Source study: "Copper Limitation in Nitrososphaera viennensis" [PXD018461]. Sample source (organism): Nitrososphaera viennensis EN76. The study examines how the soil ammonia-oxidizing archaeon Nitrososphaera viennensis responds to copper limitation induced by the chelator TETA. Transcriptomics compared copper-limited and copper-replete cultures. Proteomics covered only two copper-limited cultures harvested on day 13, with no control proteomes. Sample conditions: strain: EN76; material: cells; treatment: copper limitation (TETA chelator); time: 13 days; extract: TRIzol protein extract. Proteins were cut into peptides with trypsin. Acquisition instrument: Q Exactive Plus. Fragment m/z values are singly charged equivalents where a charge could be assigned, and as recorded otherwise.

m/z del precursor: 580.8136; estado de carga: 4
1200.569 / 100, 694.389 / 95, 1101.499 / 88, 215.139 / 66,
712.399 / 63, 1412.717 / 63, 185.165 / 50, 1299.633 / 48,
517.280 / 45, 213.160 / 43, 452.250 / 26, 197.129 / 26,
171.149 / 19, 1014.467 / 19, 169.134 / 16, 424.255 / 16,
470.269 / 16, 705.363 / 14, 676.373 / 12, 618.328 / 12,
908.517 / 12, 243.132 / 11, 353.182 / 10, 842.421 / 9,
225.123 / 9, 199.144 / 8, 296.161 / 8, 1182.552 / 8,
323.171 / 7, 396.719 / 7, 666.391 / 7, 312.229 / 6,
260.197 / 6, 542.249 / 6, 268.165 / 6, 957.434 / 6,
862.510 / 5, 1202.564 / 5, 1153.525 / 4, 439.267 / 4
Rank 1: ELAGVKNPVIVVSGDHSTPC(+57.02)IK [99%]
Molecular formula: C101H170N28O32S | Calculated monoisotopic mass: 2319.2257 Da | Mass error: -0.2 ppm | Explained intensity: 94% | Backbone bonds with an ion: 13 of 21 | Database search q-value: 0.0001 | Order taken from the database: E1-L2, A3-N7, P8-V9, P19-C20, I21-K22
Peak assignments:
1200.569 / 100 y11, 694.389 / 95 b7-H2O, 1101.499 / 88 y10, 215.139 / 66 a2,
712.399 / 63 b7, 1412.717 / 63 y13, 185.165 / 50 VI-CO internal, 1299.633 / 48 y12,
517.280 / 45 y4, 213.160 / 43 VI internal, 452.250 / 26 b5-H2O, 197.129 / 26 PV internal,
171.149 / 19 VV-CO internal, 1014.467 / 19 y9, 169.134 / 16 PV-CO internal, 424.255 / 16 NPVI internal,
470.269 / 16 ?, 705.363 / 14 y6, 676.373 / 12 ?, 618.328 / 12 y5,
908.517 / 12 b9, 243.132 / 11 b2, 353.182 / 10 y6++, 842.421 / 9 y7,
225.123 / 9 b2-H2O, 199.144 / 8 VV internal, 296.161 / 8 b3-H2O, 1182.552 / 8 y11-H2O,
323.171 / 7 ?, 396.719 / 7 b8-NH3++, 666.391 / 7 ?, 312.229 / 6 VIV internal,
260.197 / 6 y2, 542.249 / 6 y10-H2O++, 268.165 / 6 ?, 957.434 / 6 y8,
862.510 / 5 ?, 1202.564 / 5 ?, 1153.525 / 4 ?, 439.267 / 4 VKNP internal